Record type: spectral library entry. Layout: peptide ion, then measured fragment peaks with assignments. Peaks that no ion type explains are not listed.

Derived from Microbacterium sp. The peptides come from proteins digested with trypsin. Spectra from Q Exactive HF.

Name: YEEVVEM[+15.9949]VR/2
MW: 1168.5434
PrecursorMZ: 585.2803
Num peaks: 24
84.045 14 Imm-E-H2O
102.055 62 Imm-E
136.076 999 Imm-Y
175.119 103 y(1)
201.125 43 internal EV-CO
229.118 14 internal EV
241.082 11 internal EE-H2O
259.092 56 internal EE
265.118 547 a(2)
274.188 19 y(2)
293.113 372 b(2)
357.224 13 y(3)-CH4SO
421.223 44 y(3)
422.155 167 b(3)
486.266 73 y(4)-CH4SO
521.227 14 b(4)
550.264 129 y(4)
649.333 201 y(5)
684.404 112 y(6)-CH4SO
748.401 117 y(6)
813.446 289 y(7)-CH4SO
877.445 231 y(7)
942.489 77 y(8)-CH4SO
1006.495 56 y(8)
Confidence: secure